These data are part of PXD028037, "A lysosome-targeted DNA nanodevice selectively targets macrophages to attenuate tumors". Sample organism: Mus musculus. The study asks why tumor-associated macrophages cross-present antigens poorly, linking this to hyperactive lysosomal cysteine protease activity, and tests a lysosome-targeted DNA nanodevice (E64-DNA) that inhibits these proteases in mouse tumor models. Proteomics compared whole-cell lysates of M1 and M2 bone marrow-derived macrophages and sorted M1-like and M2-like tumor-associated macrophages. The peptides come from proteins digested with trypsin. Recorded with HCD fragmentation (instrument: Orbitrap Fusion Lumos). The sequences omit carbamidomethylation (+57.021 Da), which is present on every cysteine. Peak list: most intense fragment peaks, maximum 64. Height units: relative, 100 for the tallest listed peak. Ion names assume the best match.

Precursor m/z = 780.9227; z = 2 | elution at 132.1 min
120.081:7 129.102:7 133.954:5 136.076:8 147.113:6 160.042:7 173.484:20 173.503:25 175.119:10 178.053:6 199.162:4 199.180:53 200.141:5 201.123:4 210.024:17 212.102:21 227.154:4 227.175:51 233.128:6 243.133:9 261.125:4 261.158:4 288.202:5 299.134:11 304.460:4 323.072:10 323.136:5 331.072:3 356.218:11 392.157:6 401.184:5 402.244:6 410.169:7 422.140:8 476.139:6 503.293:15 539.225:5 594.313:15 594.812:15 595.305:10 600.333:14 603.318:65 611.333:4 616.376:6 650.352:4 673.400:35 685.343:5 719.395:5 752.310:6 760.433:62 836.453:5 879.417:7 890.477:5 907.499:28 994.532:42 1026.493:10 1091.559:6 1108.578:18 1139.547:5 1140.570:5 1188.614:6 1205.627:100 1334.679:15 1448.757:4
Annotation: y1 175.12 | y2 288.20 | y3 402.24 | y4 503.29 | y5 616.38 | y6 673.40 | y7 760.43 | y8 907.50 | y9 994.53 | y10 1108.58 | y11 1205.63 | y11 2+ 603.32 | y12 1334.68 | b2 227.18 | b3 356.22 | y8-NH3 890.48 | y10-NH3 1091.56 | y11-H2O 2+ 594.31 | a2 199.18 | internal-PN 212.10 | internal-LE 243.13 | internal-PNS 299.13 | imm F 120.08 | y11-H2O 2+ isotope 594.81
Potential peptides:
  ILEPNSFSGLTNLR, confident, 99%
Modifications: none
Molecular formula: C69H113N19O22
Calculated monoisotopic mass: 1559.8308 Da
Mass error: +0.1 ppm
Share of listed intensity explained: 68%
Protein: Toll-like receptor 13 (Tlr13, Q6R5N8)